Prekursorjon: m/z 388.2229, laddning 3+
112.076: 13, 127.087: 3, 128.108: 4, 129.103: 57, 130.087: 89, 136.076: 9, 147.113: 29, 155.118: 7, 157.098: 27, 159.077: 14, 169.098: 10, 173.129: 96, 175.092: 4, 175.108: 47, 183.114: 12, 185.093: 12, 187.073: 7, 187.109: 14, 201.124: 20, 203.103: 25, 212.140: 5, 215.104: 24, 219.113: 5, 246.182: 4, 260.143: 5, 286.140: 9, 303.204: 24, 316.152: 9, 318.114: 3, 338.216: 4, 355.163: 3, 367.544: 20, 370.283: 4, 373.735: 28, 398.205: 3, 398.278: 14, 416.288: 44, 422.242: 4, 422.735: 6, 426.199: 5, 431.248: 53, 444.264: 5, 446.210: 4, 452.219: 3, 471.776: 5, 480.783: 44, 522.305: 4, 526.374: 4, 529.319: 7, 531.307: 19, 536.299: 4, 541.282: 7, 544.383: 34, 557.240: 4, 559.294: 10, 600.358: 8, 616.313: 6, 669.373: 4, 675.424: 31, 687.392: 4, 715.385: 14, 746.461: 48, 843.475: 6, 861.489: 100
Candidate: TTVDAMKLGVK (high)
PTMs: none
Molecular formula: C50H91N13O16S
Intensity explained: 85%
Backbone bonds with an ion: 10 of 10
From protein: Charged multivesicular body protein 5 (CHMP5, Q9NZZ3)
Species: Homo sapiens
Labelled peaks: {"129.103": "y1-18", "130.087": "y1-17", "147.113": "y1", "157.098": "internal-GV", "159.077": "internal-DA-28", "173.129": "internal-TV-28", "175.108": "a2", "183.114": "internal-TV-18", "185.093": "b2-18", "187.073": "internal-DA", "187.109": "internal-VD-28", "201.124": "internal-TV", "203.103": "b2", "215.104": "internal-VD", "246.182": "y2", "260.143": "internal-MK", "286.140": "internal-VDA", "303.204": "y3", "316.152": "internal-TVD", "318.114": "internal-DAM", "338.216": "y6^2", "373.735": "y7^2", "398.278": "y4-18", "416.288": "y4", "422.242": "y8-18^2", "422.735": "y8-17^2", "431.248": "y8^2", "444.264": "internal-AMKL", "446.210": "internal-DAMK", "471.776": "y9-18^2", "480.783": "y9^2", "522.305": "y10-18^2", "531.307": "y10^2", "544.383": "y5", "675.424": "y6", "746.461": "y7", "843.475": "y8-18", "861.489": "y8"}

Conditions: organism=Homo sapiens. The proteins had been digested by trypsin. MS2 fragmentation method: HCD.